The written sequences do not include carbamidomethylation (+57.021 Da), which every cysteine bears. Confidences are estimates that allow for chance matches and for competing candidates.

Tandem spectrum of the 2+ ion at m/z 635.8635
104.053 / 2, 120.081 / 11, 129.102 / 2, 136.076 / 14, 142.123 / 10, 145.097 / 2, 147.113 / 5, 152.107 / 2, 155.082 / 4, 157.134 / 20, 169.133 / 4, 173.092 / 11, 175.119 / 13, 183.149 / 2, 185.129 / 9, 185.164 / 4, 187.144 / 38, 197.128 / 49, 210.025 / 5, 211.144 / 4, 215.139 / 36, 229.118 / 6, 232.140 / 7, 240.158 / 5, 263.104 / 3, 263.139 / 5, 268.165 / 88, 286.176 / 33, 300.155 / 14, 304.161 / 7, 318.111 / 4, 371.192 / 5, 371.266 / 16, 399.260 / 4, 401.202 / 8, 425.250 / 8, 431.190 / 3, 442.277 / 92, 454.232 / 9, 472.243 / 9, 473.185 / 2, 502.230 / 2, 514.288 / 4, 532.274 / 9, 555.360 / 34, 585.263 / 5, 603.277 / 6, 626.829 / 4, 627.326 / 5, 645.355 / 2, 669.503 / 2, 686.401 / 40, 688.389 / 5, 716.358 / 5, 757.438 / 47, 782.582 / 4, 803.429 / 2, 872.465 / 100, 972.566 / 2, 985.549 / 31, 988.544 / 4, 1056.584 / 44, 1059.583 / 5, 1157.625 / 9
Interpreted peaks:
y1 +R 175.119
y2 +G 232.140
y4 +PI 442.277
y5 +I 555.360
y6 +M 686.401
y7 +A 757.438
y8 +D 872.465
y9 +I 985.549
y10 +A 1056.584
y11 +T 1157.625
b2 +IT 215.139
b3 +A 286.176
b4 +I 399.260
b5 +D 514.288
b7 +AM 716.358
y4-17 425.250
b2-18 197.128
b3-18 268.165
a2 187.144
a4 371.266
internal-TA-28 145.097
internal-TA-18 155.082
internal-AI-28 157.134
internal-TA 173.092
internal-IP-28 183.149
internal-AI 185.129
internal-IP 211.144
internal-ID 229.118
internal-AID 300.155
internal-DAM 318.111
internal-AIDA 371.192
internal-TAID 401.202
Imm-M 104.053
Possible identities:
#1 ITAIDAMIPIGR 0.99
Modified residues: none
Molecular formula: C56H99N15O16S
Mass error: +0.8 ppm
Explained intensity: 83%
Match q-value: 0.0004
Protein match: ATP synthase subunit alpha (atpA, P27179)
Residues: 151-162
Taxon: Synechocystis sp.
Measured neutral mass: 1269.712 Da
Order not fixed by the main ion series: P9-I10

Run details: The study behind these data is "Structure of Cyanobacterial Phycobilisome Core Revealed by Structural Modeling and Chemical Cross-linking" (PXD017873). Sample: Synechocystis sp. PCC 6803 substr. GT-S. The study aims to model the structure of the cyanobacterial phycobilisome core and its coupling to the photosystems. Isolated phycobilisome core preparations were cross-linked with an isotope-coded cross-linker, and the cross-links were identified by mass spectrometry. The cross-link restraints were combined with homology modeling. Experimental condition: treatment: BS3 chemical cross-linking. The enzyme used for digestion was trypsin. Measurements were performed with Q Exactive HF as the instrument.